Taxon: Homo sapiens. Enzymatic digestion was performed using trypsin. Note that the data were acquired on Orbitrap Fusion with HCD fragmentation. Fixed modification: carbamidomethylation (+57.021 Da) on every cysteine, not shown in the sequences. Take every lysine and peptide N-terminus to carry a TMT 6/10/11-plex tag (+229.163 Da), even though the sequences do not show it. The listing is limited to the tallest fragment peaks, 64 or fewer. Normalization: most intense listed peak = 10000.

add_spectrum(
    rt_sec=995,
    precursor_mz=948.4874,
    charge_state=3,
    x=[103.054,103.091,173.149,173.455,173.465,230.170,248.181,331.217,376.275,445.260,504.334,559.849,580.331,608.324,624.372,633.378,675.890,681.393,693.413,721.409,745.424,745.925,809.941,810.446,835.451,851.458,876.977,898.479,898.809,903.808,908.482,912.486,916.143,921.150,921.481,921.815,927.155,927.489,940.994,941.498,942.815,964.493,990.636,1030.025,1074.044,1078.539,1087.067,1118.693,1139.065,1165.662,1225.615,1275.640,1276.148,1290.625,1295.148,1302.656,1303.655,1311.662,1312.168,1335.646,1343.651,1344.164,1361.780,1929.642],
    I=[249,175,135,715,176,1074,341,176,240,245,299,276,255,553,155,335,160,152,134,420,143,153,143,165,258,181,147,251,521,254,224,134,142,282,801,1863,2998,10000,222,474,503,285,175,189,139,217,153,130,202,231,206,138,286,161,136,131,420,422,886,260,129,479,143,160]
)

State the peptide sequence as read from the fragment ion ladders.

The precursor m/z of 948.4874 at charge 3+ translates to a neutral mass of 2842.440 Da.

y ions: C-terminus first, starting mass water plus a proton (19.018):
y1 376.275: +357.257 = K(+229.16)
y2 504.334: +128.059 = Q
y3 633.378: +129.044 = E
y4 990.636: +357.258 = K(+229.16)
y5 1118.693: +128.057 = Q
y7 1361.780: +243.087 = possibly D + Q, or E + N, or G + W
The whole peptide (MH+) lies 1481.67 above the last y ion, matching residues left unassigned

b-ion ladder, read starting at the N-terminus, from a single proton (1.007):
b1 331.217: +330.210 = T with the terminal +229.16
b2 445.260: +114.043 = N
b3 608.324: +163.064 = Y
b4 721.409: +113.085 = L/I
b5 835.451: +114.042 = N
b6 964.493: +129.042 = E
b7 1078.539: +114.046 = N

Between the cleavages of b 1078.539 and y 1361.780, by the precursor mass: 404.14 = residues left unassigned

Sequence with mass gaps: TNYLNEN(404.14 Da)(243.087 Da)QKEQK. L = Leu or Ile.

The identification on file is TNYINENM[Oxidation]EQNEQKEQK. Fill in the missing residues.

404.14 = M[Oxidation]EQ (calculated 404.137)
243.087 = NE (calculated 243.086)
Its calculated mass is 2842.438 Da, and the precursor gives 2842.440.

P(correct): 0.99
Peak labels:
mz,ion
927.155,precursor-64^3
230.170,tag ion
608.324,b3
942.815,precursor-17^3
721.409,b4
633.378,y3
504.334,y2
964.493,b6
559.849,y5^2
835.451,b5
580.331,a3
445.260,b2
376.275,y1
1078.539,b7
331.217,b1
990.636,y4
810.446,y9^2+i
1290.625,b9-64
624.372,y6^2
745.925,y8^2+i
681.393,y7^2
1361.780,y7
809.941,y9^2
745.424,y8^2
693.413,a4
1118.693,y5